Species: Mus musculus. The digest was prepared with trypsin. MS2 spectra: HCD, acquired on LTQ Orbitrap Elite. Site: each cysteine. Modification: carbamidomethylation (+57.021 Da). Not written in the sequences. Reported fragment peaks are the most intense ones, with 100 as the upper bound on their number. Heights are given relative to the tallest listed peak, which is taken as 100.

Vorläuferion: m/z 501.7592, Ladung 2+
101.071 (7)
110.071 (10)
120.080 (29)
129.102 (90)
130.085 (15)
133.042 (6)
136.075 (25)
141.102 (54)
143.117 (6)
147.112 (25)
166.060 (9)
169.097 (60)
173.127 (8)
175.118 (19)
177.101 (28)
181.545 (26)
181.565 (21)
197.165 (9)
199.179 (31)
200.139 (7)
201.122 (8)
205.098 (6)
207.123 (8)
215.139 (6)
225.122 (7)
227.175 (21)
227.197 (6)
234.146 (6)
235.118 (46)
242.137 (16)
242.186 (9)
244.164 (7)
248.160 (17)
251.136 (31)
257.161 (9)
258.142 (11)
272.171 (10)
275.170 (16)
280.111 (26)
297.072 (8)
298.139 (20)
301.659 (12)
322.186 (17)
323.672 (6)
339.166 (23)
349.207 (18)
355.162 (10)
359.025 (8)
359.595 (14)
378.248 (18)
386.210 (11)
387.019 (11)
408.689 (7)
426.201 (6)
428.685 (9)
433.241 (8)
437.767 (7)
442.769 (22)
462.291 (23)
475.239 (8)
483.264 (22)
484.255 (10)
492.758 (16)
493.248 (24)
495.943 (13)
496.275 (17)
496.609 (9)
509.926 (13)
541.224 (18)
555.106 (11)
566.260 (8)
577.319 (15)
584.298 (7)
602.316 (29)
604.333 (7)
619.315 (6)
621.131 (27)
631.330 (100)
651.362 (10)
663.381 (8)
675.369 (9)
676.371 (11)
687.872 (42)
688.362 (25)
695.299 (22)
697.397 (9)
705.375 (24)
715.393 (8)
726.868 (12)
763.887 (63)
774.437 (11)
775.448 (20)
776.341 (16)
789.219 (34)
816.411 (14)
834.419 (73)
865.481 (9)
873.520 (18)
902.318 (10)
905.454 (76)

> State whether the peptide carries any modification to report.
None.

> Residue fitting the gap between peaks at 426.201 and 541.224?
The separation is 115.023, consistent with aspartate (D) at residue mass 115.027.

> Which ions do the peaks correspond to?
immonium Q 101.07; y1-H2O 129.10; y1-NH3 130.09; a2 141.10; y1 147.11; b2 169.10; y2 248.16; b3 298.14; y3 349.21; b4 426.20; y4 462.29; precursor-NH3++ 493.25; b5 541.22; y5 577.32; y6 705.38; y7-H2O 816.41; y7 834.42; y8 905.45

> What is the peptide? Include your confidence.
PAEQDLTTK (prob. 0.99)

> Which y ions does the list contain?
y1, y2, y3, y4, y5, y6, y7 and y8.

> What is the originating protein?
Proteasome subunit alpha type-1 (Psma1, Q9R1P4), residues 200 to 208.

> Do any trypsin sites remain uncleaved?
None were missed.